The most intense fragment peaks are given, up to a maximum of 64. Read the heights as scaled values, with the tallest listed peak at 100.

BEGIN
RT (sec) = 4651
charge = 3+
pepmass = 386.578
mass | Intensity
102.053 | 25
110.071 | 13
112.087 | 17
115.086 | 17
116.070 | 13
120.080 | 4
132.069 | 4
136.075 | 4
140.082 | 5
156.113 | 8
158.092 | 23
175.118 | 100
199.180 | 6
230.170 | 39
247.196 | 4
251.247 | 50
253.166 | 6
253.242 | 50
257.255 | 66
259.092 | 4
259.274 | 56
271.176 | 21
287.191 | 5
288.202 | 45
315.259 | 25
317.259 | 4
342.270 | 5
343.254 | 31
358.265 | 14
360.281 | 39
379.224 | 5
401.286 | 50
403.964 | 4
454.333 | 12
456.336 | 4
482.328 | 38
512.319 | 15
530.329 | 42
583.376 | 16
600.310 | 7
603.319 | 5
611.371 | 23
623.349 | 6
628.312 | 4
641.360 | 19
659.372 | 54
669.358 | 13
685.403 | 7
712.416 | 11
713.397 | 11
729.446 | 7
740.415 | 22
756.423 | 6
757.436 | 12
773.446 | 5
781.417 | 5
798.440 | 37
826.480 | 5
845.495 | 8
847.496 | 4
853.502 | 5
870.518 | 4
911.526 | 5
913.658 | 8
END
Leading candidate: [TMT6plex]-LREELLR (50%) or [TMT6plex]-LREELIR (50%)
Leucine and isoleucine cannot be told apart here.
Peak labels, taking the likeliest candidate: 102.053 immonium E | 112.087 immonium R-NH3 | 158.092 y1-NH3 | 175.118 y1 | 230.170 whole tag | 259.092 int. EE | 271.176 y2-NH3 | 288.202 y2 | 315.259 a1 | 343.254 b1 | 379.224 b4++ | 401.286 y3 | 482.328 b2-NH3 | 512.319 y4-H2O | 530.329 y4 | 611.371 b3-NH3 | 641.360 y5-H2O | 659.372 y5 | 729.446 a4 | 740.415 b4-NH3 | 757.436 b4 | 798.440 y6-NH3 | 853.502 b5-NH3 | 870.518 b5

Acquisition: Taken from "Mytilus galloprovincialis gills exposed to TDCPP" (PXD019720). The sample was sourced from Mytilus galloprovincialis. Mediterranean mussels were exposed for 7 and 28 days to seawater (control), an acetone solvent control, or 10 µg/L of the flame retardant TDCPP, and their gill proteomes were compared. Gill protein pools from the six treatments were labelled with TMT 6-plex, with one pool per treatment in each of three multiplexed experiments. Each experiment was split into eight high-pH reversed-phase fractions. Proteins were cut into peptides with trypsin. Spectrometer: LTQ Orbitrap Elite.